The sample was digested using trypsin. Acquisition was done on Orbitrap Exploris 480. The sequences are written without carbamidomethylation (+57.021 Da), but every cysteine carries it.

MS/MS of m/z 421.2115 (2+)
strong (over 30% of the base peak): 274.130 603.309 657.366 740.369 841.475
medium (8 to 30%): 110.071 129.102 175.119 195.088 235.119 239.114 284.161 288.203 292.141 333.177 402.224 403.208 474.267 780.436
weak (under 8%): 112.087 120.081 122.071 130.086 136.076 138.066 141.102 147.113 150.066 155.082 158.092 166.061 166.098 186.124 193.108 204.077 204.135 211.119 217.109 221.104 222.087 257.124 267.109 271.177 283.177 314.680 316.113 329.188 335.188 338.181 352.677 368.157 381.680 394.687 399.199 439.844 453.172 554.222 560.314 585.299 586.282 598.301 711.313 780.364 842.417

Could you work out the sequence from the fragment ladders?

With a charge of 2+, the precursor at m/z 421.2115 amounts to 840.408 Da as a neutral molecule.

y series, read from the C-terminus, starting from water plus a proton (19.018):
y1 175.119: +156.101 = R
y2 288.203: +113.084 = L/I
y(n) 474.267: +186.064 = a gap consistent with W, or A + D, or E + G
y(n) 603.309: +129.042 = E
y(n) 740.369: +137.060 = H
Step from the last y ion to MH+: 101.05 = T

Take a proton (1.007) as the start and read the b series from the N-terminus:
b2 239.114: +238.107 = a gap consistent with H + T
b3 368.157: +129.043 = E
b(n) 554.222: +186.065 = a gap consistent with W, or A + D, or E + G
Gap between the last b ion and the whole peptide (MH+, less water): 269.18 = a gap consistent with L/I + R

Reading, N- to C-terminus: THE[gap 186.065]LR (unresolved stretches are given as masses). Read L as L or I.

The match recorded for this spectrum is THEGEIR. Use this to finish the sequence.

186.065 = GE (calculated 186.064)
Total: 840.409 Da calculated, 840.408 Da from the precursor.

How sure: 98%
Identified fragments: H immonium 110.071; R-NH3 immonium 112.087; y1-NH3 158.092; y1 175.119; a2 211.119; b2-H2O 221.104; b2 239.114; y2-NH3 271.177; y2 288.203; internal EGE 316.113; b3 368.157; internal HEGE 453.172; y4 474.267; b5 554.222; y5-H2O 585.299; y5-NH3 586.282; y5 603.309; y6 740.369